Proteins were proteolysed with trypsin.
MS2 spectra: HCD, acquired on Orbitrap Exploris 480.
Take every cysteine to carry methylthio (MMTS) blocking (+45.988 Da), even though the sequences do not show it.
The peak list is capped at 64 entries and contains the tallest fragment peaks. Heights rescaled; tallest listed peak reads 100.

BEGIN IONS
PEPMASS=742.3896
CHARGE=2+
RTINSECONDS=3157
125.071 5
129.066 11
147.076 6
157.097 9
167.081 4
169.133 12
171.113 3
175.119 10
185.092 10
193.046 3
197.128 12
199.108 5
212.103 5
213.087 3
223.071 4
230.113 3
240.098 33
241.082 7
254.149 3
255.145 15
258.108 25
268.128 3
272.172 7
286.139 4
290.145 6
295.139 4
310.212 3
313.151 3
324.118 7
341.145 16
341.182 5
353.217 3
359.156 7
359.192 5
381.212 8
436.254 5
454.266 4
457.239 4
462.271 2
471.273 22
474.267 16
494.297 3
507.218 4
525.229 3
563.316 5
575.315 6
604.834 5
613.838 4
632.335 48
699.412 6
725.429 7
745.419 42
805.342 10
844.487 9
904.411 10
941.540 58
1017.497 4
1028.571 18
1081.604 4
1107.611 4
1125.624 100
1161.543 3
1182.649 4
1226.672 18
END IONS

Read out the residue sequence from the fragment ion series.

From precursor m/z 742.3896 and charge 2+, the neutral mass comes to 1482.765 Da.

We read the y series from the C-terminus, starting from water plus a proton (19.018):
y1 175.119: +156.101 = R
y(n) 474.267: +299.148 = a mass that would fit L/I + W
y(n) 575.315: +101.048 = T
y(n) 632.335: +57.020 = G
y(n) 745.419: +113.084 = L/I
y(n) 844.487: +99.068 = V
y(n) 941.540: +97.053 = P
y(n) 1028.571: +87.031 = S
y(n) 1125.624: +97.053 = P
y(n) 1226.672: +101.048 = T
Taking the last y ion from MH+ leaves 257.10 = a mass that would fit A + W, or E + Q

b series | from N-terminus | start H+ (1.007):
b2 258.108: +257.101 = a mass that would fit A + W, or E + Q
b3 359.156: +101.048 = T

Reading, N- to C-terminus: [257.101 Da]TPSPVLGT[299.148 Da]R (unresolved stretches are given as masses). L stands for leucine or isoleucine, which have the same mass.

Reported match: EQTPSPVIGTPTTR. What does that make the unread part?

257.101: EQ, 257.101 by calculation
299.148: PTT, 299.148 by calculation
Calculated mass 1482.768 Da; observed 1482.765 Da.

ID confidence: secure
Fragment annotation:
- PS-CO internal, 157.097
- PS-H2O internal, 167.081
- PV-CO internal, 169.133
- IG internal, 171.113
- y1, 175.119
- PS internal, 185.092
- PV internal, 197.128
- TP internal, 199.108
- a2, 230.113
- b2-H2O, 240.098
- b2-NH3, 241.082
- b2, 258.108
- TPS-H2O internal, 268.128
- TPS internal, 286.139
- PVI internal, 310.212
- b3-H2O, 341.145
- b3, 359.156
- PSPV internal, 381.212
- y4-NH3, 457.239
- y9-H2O++, 462.271
- y9++, 471.273
- y4, 474.267
- PSPVI internal, 494.297
- b5-H2O, 525.229
- y11++, 563.316
- y5, 575.315
- y12-H2O++, 604.834
- y12++, 613.838
- y6, 632.335
- y7, 745.419
- y8, 844.487
- y9, 941.540
- y10, 1028.571
- y11-H2O, 1107.611
- y11, 1125.624
- y12, 1226.672